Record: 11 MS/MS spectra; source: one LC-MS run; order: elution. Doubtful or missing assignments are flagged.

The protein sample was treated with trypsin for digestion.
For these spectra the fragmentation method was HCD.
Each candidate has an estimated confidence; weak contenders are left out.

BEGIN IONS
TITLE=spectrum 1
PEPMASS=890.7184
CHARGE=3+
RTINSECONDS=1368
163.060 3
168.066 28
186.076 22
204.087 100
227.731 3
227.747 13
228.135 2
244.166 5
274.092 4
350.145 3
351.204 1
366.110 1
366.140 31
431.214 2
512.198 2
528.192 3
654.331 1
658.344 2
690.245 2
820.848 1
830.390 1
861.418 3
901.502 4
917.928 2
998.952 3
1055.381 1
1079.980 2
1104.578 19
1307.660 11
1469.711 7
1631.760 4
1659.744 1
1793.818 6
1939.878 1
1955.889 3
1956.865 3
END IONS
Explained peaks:
168.066	HexNAc-2H2O
186.076	HexNAc-H2O
204.087	HexNAc
228.135	b2+
244.166	y2+
366.140	HexHexNAc
431.214	internal-LTTD
512.198	HexHexNAcFuc
528.192	Hex2HexNAc
654.331	Y2++
658.344	b6+
901.502	Y0+
1104.578	Y1+
1307.660	Y2+
1469.711	Y3+
1631.760	Y4+
1793.818	Y5+
Potential peptides:
- LN[+1768.6395]LTTDPK (90%)

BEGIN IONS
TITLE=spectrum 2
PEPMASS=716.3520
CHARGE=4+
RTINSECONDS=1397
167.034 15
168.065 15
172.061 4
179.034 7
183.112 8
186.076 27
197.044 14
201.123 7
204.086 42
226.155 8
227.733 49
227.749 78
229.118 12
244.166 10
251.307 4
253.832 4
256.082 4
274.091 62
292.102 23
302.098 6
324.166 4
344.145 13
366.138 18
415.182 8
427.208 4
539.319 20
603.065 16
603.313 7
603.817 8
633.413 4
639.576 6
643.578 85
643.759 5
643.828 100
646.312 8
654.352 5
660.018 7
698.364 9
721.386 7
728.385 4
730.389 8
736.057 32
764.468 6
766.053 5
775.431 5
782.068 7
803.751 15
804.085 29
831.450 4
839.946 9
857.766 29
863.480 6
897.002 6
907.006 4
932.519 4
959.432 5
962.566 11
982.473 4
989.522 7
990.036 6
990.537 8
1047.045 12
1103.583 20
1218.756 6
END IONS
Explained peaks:
168.065	HexNAc-2H2O
186.076	HexNAc-H2O
201.123	a2+
204.086	HexNAc
226.155	y2-H2O+
229.118	b2+
244.166	y2+
274.091	NeuAc-H2O
292.102	NeuAc
302.098	internal-DDA
344.145	b3+
366.138	HexHexNAc
415.182	b4+
539.319	y5+
603.065	Y1++++
603.313	Y1++++ isotope
660.018	y18+++
698.364	y19+++
736.057	Y0+++
764.468	y7+
775.431	y14++
803.751	Y1+++
804.085	Y1+++ isotope
839.946	y15++
962.566	y9+
989.522	y18++
1047.045	y19++
1103.583	Y0++
1218.756	y11+
Potential peptides:
- LDDALEDTDKKPTPKPPTPK and O-linked sugar of composition HexNAc1Hex1NeuAc1 (+656.228 Da), position not fixed by the fragments (90%)

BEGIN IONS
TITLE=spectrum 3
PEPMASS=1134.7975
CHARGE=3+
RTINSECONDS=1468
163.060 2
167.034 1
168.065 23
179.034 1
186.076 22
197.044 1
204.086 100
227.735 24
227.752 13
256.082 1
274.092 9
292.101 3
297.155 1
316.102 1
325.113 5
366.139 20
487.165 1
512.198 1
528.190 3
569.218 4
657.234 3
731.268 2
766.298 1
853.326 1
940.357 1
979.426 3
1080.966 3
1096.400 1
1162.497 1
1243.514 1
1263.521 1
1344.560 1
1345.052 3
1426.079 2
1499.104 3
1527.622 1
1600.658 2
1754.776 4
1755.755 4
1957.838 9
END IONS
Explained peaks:
168.065	HexNAc-2H2O
186.076	HexNAc-H2O
204.086	HexNAc
297.155	b4-H2O+
366.139	HexHexNAc
512.198	HexHexNAcFuc
528.190	Hex2HexNAc
766.298	y6+
853.326	y7+
940.357	y8+
979.426	Y1++
1080.966	Y2++
1527.622	y13+
1754.776	Y0+
1957.838	Y1+
Potential peptides:
- GAVSILC[+57.0215]NSSGNC[+57.0215]QC[+57.0215]K carrying about 1648 Da of N-glycan of unsettled composition (90%)

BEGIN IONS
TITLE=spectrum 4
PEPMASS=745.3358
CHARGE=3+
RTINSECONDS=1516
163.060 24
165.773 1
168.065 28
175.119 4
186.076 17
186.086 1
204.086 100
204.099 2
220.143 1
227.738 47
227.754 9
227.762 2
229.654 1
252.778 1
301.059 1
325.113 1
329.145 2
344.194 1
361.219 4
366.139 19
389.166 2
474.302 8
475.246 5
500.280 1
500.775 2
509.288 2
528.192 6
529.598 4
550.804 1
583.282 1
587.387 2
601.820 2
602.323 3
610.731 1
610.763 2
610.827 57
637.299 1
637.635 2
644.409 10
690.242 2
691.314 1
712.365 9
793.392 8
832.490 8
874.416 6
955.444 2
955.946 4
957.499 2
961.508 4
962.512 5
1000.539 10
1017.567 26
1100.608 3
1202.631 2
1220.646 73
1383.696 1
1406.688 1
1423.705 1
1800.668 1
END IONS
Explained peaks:
168.065	HexNAc-2H2O
175.119	y1+
186.076	HexNAc-H2O
186.086	b2+
204.086	HexNAc
344.194	y3-NH3+
361.219	y3+
366.139	HexHexNAc
474.302	y4+
475.246	Y2+++
509.288	Y0++
528.192	Hex2HexNAc
583.282	Y4+++
587.387	y5+
610.827	Y1++
637.299	Y5+++
637.635	Y5+++ isotope
644.409	y6+
712.365	Y2++
793.392	Y3++
832.490	y8+
874.416	Y4++
955.444	Y5++
955.946	Y5++ isotope
1017.567	Y0+
1220.646	Y1+
Potential peptides:
- AN[+1216.4229]STGILSVR (90%)

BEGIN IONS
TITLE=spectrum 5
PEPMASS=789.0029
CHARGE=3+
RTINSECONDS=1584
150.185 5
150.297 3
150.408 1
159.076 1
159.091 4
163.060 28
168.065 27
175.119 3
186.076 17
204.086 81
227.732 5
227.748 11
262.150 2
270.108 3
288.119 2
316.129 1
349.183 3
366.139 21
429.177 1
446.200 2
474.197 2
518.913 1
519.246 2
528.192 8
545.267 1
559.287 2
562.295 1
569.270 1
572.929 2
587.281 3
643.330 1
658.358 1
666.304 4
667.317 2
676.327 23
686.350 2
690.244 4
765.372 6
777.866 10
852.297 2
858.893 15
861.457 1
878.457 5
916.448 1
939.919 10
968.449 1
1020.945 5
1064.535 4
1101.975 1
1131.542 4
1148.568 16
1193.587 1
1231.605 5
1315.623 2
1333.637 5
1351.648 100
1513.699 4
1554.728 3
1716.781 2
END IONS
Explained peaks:
159.076	b2+
159.091	imm W
168.065	HexNAc-2H2O
175.119	y1+
186.076	HexNAc-H2O
204.086	HexNAc
262.150	y2+
270.108	b3-H2O+
288.119	b3+
316.129	internal-EW
349.183	y3+
366.139	HexHexNAc
446.200	y4-NH3+
474.197	b4+
518.913	Y2+++
519.246	Y2+++ isotope
528.192	Hex2HexNAc
545.267	y5-NH3+
559.287	a5+
562.295	y5+
569.270	b5-H2O+
572.929	Y3+++
587.281	b5+
658.358	y6-NH3+
676.327	Y1++
686.350	b6+
777.866	Y2++
858.893	Y3++
861.457	y7+
939.919	Y4++
1020.945	Y5++
1148.568	Y0+
1351.648	Y1+
1554.728	Y2+
1716.781	Y3+
Potential peptides:
- GTEWLVN[+1216.4229]SSR (90%)

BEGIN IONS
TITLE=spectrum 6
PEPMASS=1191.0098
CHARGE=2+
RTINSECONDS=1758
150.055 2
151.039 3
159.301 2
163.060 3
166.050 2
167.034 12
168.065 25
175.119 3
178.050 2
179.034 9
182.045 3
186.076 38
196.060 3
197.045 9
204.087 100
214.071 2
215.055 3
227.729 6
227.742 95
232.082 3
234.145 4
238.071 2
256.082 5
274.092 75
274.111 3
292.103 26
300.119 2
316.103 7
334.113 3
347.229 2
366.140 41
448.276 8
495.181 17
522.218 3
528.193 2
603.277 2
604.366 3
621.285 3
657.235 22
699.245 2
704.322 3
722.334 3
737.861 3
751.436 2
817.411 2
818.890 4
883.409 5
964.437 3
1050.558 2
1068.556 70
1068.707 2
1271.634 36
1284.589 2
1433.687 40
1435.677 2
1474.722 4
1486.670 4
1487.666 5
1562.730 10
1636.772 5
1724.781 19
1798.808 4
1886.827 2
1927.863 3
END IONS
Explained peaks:
168.065	HexNAc-2H2O
186.076	HexNAc-H2O
204.087	HexNAc
234.145	y2+
274.092	NeuAc-H2O
292.103	NeuAc
300.119	b3-H2O+
347.229	y3+
366.140	HexHexNAc
448.276	y4+
522.218	b5+
528.193	Hex2HexNAc
603.277	b6-H2O+
604.366	y6+
621.285	b6+
657.235	HexHexNAcNeuAc
704.322	b7-H2O+
722.334	b7+
751.436	y7+
817.411	b8-H2O+
1068.556	Y0+
1271.634	Y1+
Potential peptides:
- DTTFGVTLSK plus O-linked sugar of composition HexNAc2Hex2NeuAc2 (+1312.455 Da), site not determined (90%)

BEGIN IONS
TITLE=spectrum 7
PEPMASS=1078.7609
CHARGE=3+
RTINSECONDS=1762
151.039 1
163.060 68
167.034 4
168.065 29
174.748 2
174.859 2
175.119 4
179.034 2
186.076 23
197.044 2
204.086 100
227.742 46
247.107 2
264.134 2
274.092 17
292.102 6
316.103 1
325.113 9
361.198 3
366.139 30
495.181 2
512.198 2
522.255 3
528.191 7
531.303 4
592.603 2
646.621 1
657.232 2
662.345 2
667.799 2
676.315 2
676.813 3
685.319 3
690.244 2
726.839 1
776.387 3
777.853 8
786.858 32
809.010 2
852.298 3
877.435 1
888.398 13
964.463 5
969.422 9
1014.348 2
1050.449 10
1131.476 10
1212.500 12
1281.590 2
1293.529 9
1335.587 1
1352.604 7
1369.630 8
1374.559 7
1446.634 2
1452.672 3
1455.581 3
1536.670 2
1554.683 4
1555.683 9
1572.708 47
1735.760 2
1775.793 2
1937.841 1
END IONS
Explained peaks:
168.065	HexNAc-2H2O
175.119	y1+
186.076	HexNAc-H2O
204.086	HexNAc
264.134	a2+
361.198	y2+
366.139	HexHexNAc
528.191	Hex2HexNAc
531.303	y4+
592.603	Y2+++
646.621	Y3+++
662.345	y5+
685.319	Y0++
776.387	y6+
786.858	Y1++
877.435	y7+
888.398	Y2++
964.463	y8+
969.422	Y3++
1050.449	Y4++
1131.476	Y5++
1369.630	Y0+
1572.708	Y1+
1775.793	Y2+
1937.841	Y3+
Potential peptides:
- QYNSTNMGLWR, glycosylated (about 1865 Da of glycan, composition uncertain) (90%)

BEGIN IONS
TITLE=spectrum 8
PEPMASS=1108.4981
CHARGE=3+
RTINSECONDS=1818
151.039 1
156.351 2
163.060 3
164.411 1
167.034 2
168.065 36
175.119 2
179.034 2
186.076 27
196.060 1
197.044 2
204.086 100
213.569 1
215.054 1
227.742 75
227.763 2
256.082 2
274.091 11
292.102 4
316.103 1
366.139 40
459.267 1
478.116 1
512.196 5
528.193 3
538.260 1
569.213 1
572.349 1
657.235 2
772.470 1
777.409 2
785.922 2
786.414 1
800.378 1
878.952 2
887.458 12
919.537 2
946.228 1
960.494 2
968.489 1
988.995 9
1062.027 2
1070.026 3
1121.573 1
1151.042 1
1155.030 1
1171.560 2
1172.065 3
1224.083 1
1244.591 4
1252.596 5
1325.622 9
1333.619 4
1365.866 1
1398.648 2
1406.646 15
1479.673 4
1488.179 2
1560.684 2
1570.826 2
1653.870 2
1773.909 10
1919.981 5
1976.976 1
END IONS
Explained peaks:
168.065	HexNAc-2H2O
175.119	y1+
186.076	HexNAc-H2O
204.086	HexNAc
366.139	HexHexNAc
459.267	y4+
512.196	HexHexNAcFuc
528.193	Hex2HexNAc
538.260	b5+
572.349	y5+
772.470	y7+
785.922	Y0++
887.458	Y1++
919.537	y8+
960.494	Y1+Fuc++
988.995	Y2++
1062.027	Y2+Fuc++
1070.026	Y3++
1151.042	Y4++
1570.826	Y0+
1773.909	Y1+
1919.981	Y1+Fuc+
1976.976	Y2+
Potential peptides:
- VETAHNFTVLGNLR plus an N-glycan near 1753 Da; its composition is open (90%)

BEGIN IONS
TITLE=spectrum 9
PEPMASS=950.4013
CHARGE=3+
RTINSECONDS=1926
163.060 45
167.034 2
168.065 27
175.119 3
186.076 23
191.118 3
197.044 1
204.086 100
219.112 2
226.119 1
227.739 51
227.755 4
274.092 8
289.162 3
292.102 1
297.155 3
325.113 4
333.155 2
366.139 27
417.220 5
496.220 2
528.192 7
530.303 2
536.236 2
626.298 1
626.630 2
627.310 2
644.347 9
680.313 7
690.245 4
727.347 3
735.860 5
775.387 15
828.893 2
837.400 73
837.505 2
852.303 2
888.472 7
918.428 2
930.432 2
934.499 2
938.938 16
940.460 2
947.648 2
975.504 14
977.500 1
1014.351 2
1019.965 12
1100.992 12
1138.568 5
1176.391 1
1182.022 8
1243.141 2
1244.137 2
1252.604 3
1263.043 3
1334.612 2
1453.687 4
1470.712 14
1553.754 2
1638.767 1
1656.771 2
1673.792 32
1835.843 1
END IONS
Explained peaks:
168.065	HexNAc-2H2O
175.119	y1+
186.076	HexNAc-H2O
191.118	a2+
204.086	HexNAc
219.112	b2+
289.162	y2+
333.155	b3+
366.139	HexHexNAc
417.220	y3+
496.220	b4+
528.192	Hex2HexNAc
530.303	y4+
626.298	Y2+++
626.630	Y2+++ isotope
644.347	y5+
680.313	Y3+++
735.860	Y0++
775.387	y6+
837.400	Y1++
888.472	y7+
938.938	Y2++
975.504	y8+
1019.965	Y3++
1100.992	Y4++
1138.568	y9+
1182.022	Y5++
1252.604	y10+
1470.712	Y0+
1673.792	Y1+
Potential peptides:
- FANYSIMNLQNR, glycosylated (about 1378 Da of glycan, composition uncertain) (90%)

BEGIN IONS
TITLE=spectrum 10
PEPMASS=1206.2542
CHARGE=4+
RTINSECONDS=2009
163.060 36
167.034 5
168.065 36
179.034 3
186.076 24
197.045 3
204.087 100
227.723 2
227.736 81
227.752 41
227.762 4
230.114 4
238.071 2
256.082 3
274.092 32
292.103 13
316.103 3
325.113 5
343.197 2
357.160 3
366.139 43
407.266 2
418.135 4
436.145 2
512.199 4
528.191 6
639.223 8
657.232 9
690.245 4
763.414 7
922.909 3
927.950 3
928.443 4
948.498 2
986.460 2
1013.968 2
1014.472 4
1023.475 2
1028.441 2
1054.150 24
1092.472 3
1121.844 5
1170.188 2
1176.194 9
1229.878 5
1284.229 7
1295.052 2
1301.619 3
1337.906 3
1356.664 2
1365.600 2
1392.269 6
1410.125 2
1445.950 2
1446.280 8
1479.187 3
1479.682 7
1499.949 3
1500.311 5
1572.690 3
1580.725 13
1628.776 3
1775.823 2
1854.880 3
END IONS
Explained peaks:
168.065	HexNAc-2H2O
186.076	HexNAc-H2O
204.087	HexNAc
230.114	b2+
343.197	b3+
357.160	internal-PC[+57.0215]V
366.139	HexHexNAc
407.266	y3+
528.191	Hex2HexNAc
763.414	y6+
927.950	y16++
928.443	y16++ isotope
948.498	y8+
986.460	Y0+++
1013.968	y18++
1014.472	y18++ isotope
1054.150	Y1+++
1121.844	Y2+++
1229.878	Y4+++
1356.664	y12+
1479.187	Y0++
1479.682	Y0++ isotope
1580.725	Y1++
1854.880	y16+
Potential peptides:
- TQLGNC[+57.0215]SGIGDPTHYGYSTGQPC[+57.0215]VFIK plus an N-glycan near 1865 Da; its composition is open (90%)

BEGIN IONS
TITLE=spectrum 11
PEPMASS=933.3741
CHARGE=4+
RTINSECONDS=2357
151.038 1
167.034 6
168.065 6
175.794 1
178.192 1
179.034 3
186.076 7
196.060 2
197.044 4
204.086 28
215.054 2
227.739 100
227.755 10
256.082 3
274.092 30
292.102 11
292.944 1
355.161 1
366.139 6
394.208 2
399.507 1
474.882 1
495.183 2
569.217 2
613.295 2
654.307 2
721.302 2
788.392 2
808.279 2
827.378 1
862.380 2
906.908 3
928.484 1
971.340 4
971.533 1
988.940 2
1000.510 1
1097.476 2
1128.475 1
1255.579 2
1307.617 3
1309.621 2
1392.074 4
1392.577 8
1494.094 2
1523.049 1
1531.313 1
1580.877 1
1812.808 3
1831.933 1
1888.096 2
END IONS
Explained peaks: none
Potential peptides: no confident match